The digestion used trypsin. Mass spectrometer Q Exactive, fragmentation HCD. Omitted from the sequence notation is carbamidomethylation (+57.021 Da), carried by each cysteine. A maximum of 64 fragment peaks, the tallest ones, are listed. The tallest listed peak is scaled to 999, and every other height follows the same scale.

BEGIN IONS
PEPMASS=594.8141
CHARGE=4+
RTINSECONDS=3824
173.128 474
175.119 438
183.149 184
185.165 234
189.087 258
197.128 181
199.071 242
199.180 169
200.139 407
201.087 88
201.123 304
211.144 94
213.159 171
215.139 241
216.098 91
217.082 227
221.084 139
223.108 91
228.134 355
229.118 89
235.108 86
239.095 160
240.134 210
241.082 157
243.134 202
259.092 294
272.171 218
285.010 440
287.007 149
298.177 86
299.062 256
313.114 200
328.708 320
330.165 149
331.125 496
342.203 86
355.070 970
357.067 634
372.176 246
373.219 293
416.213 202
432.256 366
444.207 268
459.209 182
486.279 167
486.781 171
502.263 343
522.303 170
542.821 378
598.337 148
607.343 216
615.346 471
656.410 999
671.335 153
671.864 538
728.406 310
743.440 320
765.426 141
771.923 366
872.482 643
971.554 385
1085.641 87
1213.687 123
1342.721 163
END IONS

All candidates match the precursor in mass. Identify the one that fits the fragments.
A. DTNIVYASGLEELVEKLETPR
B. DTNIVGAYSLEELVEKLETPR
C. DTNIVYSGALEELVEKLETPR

Answer: B

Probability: 99%
Matched peaks: 173.128 (internal SL-CO), 175.119 (y1), 185.165 (internal IV-CO), 189.087 (a2), 199.071 (b2-H2O), 200.139 (internal NI-CO), 201.123 (internal SL), 213.159 (internal IV), 215.139 (internal LE-CO), 216.098 (internal TN), 217.082 (b2), 228.134 (internal NI), 229.118 (internal VE), 235.108 (internal AY), 241.082 (internal EE-H2O), 243.134 (internal LE), 259.092 (internal EE), 272.171 (y2), 313.114 (b3-H2O), 330.165 (internal SLE), 331.125 (b3), 342.203 (internal ELV), 372.176 (internal LEE), 373.219 (y3), 416.213 (a4), 444.207 (b4), 459.209 (internal SLEE), 486.279 (y8^2), 486.781 (y8^2 13C), 502.263 (y4), 542.821 (y9^2), 598.337 (y10-H2O^2), 607.343 (y10^2), 615.346 (y5), 671.335 (b7), 671.864 (y11^2), 728.406 (y12^2), 743.440 (y6), 771.923 (y13^2), 872.482 (y7), 971.554 (y8), 1213.687 (y10), 1342.721 (y11)